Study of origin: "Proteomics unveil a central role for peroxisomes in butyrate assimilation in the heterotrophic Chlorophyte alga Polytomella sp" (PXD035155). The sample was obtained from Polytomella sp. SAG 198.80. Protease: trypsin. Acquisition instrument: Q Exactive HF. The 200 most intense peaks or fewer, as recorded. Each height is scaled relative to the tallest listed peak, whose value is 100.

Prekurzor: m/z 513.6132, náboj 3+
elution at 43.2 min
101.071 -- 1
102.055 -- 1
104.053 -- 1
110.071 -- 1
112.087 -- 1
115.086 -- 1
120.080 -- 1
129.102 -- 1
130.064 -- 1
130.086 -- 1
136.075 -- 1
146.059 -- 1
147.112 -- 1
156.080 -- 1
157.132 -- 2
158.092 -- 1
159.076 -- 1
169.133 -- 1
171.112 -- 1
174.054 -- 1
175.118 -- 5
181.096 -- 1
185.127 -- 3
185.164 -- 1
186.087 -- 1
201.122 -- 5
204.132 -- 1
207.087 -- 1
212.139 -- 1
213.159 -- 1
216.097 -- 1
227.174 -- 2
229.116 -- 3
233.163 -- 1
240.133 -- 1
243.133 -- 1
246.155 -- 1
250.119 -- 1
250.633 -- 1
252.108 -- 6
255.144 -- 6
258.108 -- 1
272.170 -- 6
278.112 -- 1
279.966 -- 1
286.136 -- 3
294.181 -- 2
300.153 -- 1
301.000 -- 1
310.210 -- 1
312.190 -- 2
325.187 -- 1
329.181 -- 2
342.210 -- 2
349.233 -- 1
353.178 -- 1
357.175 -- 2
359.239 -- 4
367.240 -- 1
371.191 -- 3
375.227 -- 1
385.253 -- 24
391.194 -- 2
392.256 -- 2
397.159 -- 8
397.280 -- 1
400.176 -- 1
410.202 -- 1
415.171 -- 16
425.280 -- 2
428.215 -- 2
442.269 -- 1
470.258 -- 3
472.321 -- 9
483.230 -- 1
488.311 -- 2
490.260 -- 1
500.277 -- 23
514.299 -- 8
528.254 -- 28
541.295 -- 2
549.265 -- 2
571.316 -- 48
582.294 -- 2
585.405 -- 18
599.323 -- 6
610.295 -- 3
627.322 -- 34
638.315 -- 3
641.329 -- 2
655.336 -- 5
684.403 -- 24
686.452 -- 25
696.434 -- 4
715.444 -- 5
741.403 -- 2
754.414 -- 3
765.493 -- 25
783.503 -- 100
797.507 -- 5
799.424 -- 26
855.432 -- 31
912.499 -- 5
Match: HNYLVLDIADIPR
Probability correct: 99%
Molecular formula: C70H111N19O20
Calculated mass: 1537.8253 Da
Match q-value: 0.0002
Residues the ladder does not order: H1-N2
Fragment ions: {"175.118": "y1", "272.170": "y2", "385.253": "y3", "500.277": "y4", "571.316": "y5", "684.403": "y6", "799.424": "y7", "912.499": "y8", "252.108": "b2", "415.171": "b3", "528.254": "b4", "627.322": "b5", "855.432": "b7", "428.215": "b7²⁺", "158.092": "y1-NH3", "255.144": "y2-NH3", "397.159": "b3-H2O", "610.295": "b5-NH3", "599.323": "a5", "157.132": "int. IA-CO", "185.127": "int. IA", "185.164": "int. LV-CO", "201.122": "int. LD-CO", "213.159": "int. LV", "229.116": "int. LD", "250.119": "int. NY-CO", "278.112": "int. NY", "300.153": "int. DIA", "391.194": "int. NYL", "490.260": "int. NYLV", "110.071": "imm H", "112.087": "imm R-NH3", "136.075": "imm Y"}